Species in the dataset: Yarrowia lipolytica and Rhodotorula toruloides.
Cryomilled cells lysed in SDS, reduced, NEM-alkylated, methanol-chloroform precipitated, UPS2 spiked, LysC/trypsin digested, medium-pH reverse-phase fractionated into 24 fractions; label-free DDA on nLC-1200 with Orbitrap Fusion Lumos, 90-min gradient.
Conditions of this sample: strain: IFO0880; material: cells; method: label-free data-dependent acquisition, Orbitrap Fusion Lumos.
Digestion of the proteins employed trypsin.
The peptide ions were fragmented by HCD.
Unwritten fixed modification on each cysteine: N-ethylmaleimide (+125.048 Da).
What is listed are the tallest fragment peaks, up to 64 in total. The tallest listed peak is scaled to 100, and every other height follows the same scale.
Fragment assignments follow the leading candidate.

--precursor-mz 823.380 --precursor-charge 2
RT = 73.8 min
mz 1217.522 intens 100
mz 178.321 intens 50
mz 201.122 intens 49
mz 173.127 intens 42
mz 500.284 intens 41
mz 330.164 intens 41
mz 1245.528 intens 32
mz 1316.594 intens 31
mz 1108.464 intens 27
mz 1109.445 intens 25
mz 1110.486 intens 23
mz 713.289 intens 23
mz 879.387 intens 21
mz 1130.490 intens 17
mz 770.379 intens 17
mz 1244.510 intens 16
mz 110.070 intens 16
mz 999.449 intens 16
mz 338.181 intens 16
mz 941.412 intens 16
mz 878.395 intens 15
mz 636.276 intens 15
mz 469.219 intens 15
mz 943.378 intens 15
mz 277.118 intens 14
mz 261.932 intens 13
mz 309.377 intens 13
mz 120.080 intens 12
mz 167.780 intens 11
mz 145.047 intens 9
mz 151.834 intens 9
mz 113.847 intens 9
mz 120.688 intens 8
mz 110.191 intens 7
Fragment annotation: y2 +YR = 338.181, y6 = 770.379, y8 +ND = 999.449, y9 +M = 1130.490, y10 +S = 1217.522, y11 +V = 1316.594, b2 +SL = 201.122, b3 +E = 330.164, a2 = 173.127, immonium F = 120.080
Suggested sequence: SLEVSMNDAFDVYR
Posterior probability: 99%
Matched intensity: 43%; Measured neutral mass: 1644.745 Da